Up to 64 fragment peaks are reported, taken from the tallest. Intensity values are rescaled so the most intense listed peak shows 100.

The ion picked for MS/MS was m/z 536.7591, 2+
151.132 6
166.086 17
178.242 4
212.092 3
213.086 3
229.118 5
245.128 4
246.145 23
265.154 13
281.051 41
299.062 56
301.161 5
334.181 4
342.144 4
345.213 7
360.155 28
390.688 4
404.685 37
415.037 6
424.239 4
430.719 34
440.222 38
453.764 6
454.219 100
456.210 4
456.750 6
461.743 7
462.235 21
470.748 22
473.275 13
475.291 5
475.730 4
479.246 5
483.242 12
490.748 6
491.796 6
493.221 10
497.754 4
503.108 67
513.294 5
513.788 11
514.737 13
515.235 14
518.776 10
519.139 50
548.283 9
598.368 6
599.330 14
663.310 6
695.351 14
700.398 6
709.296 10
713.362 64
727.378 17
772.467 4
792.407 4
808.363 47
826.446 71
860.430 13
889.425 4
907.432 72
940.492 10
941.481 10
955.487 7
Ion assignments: 166.09 -> y1; 213.09 -> b2; 245.13 -> internal PF; 265.15 -> y2; 342.14 -> b3-H2O; 360.16 -> b3; 404.69 -> b7²⁺; 430.72 -> y7²⁺; 454.22 -> b8²⁺; 479.25 -> y8²⁺; 548.28 -> internal PDHVV; 695.35 -> y6-H2O; 709.30 -> b6; 713.36 -> y6; 808.36 -> b7; 860.43 -> y7; 889.43 -> b8-H2O; 907.43 -> b8
Possible sequences:
1. DPFPDHVVF: confident, 99%
Elemental formula: C52H69N11O14
Calculated monoisotopic mass: 1071.5025 Da
Backbone bonds with an ion: 6 of 8
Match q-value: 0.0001
From protein: Serine-protein kinase ATM (ATM, Q13315)
Position in protein: 1563-1571
Precursor neutral mass: 1071.504 Da
Order not fixed by the main ion series: P4-H6
Likely co-fragmented peptide: SLHEFLVNL, 2+, precursor 536.29. Ions: 246.15 -> y2; 345.21 -> y3; 727.38 -> b6; 826.45 -> b7; 940.49 -> b8

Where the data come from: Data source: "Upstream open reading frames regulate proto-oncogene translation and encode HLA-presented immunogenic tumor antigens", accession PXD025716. Organism: Homo sapiens. Digestion enzyme: none used. Method used for fragmentation: CID.